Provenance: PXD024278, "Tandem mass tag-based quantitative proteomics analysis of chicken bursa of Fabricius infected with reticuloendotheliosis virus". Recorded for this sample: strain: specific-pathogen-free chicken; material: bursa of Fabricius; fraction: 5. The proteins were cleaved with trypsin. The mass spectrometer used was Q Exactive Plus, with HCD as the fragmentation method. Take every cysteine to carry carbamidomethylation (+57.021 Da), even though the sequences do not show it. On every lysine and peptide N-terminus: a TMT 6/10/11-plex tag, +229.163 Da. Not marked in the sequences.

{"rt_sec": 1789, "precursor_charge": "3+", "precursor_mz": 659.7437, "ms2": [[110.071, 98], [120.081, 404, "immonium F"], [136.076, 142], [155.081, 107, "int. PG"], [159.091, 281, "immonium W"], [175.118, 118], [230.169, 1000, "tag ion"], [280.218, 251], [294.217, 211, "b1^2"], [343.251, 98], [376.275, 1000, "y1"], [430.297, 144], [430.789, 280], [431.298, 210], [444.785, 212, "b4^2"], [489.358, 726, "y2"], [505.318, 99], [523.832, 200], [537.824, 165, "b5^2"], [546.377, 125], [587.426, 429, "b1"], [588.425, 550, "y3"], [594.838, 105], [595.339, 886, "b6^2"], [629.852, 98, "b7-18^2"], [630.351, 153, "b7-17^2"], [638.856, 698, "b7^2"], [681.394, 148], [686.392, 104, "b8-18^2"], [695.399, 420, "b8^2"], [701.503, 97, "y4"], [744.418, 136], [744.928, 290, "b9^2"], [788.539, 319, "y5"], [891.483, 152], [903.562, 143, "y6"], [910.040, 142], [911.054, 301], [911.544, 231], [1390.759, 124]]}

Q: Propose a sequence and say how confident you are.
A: KPGFWDSLVIK (0.99)